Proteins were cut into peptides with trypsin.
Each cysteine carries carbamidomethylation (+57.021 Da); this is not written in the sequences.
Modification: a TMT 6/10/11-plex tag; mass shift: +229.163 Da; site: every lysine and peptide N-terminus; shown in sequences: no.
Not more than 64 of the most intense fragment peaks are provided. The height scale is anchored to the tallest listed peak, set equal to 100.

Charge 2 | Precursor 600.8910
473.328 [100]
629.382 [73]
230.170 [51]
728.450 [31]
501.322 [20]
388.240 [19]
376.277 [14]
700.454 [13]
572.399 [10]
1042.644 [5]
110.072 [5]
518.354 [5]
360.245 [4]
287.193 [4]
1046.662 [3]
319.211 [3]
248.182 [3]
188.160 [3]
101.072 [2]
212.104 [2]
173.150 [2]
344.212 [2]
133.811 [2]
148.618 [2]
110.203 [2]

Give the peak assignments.
376.277 y1; 473.328 y2; 572.399 y3; 700.454 y4; 287.193 b1; 388.240 b2; 501.322 b3; 629.382 b4; 728.450 b5; 360.245 a2; 101.072 Q immonium; 230.170 intact tag

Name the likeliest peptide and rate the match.
GTLQVPK
Confidence: 0.99